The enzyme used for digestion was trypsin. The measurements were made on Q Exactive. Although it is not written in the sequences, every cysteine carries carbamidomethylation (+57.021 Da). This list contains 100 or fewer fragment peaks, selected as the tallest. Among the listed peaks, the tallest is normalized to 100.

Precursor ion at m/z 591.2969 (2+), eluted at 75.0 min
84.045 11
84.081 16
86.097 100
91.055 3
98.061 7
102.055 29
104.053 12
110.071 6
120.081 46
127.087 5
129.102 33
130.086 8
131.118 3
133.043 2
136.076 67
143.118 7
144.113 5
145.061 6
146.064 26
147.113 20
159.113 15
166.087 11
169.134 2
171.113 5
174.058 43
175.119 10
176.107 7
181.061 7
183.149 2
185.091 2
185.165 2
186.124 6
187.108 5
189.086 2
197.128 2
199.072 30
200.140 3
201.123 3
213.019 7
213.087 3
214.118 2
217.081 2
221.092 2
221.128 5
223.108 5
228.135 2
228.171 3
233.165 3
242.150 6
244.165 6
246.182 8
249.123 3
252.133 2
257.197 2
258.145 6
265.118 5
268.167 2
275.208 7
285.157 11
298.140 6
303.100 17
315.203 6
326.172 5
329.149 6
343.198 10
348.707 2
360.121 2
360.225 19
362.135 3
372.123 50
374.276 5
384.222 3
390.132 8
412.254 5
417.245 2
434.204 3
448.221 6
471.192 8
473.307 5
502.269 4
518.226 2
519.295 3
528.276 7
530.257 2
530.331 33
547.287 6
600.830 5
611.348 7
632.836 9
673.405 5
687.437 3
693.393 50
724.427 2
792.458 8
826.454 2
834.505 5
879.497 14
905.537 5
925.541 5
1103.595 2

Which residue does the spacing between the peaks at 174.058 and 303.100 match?
The separation is 129.042, consistent with glutamate (E) at residue mass 129.043.

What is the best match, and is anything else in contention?
(+42.01)-MESVYGINVK 0.99

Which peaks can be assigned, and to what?
84.045 [imm(E-H2O)], 84.081 [imm(K-NH3)], 86.097 [imm(L/I)], 102.055 [imm(E)], 104.053 [imm(M)], 129.102 [y1-H2O], 130.086 [y1-NH3], 136.076 [imm(Y)], 143.118 [internal GI-CO], 146.064 [a1], 147.113 [y1], 159.113 [internal SV-CO], 171.113 [internal GI], 174.058 [b1], 186.124 [internal NV-CO], 187.108 [internal SV], 189.086 [internal ES-CO], 199.072 [internal ES-H2O], 200.140 [internal IN-CO], 214.118 [internal NV], 217.081 [internal ES], 221.092 [internal YG], 228.135 [internal IN], 228.171 [y2-H2O], 246.182 [y2], 285.157 [internal GIN], 303.100 [b2], 343.198 [y3-NH3], 360.225 [y3], 362.135 [a3], 372.123 [b3-H2O], 384.222 [internal GINV], 390.132 [b3], 448.221 [internal YGIN], 471.192 [b4-H2O], 473.307 [y4], 530.331 [y5], 693.393 [y6], 792.458 [y7], 879.497 [y8]

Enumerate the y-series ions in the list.
y1, y2, y3, y4, y5, y6, y7 and y8.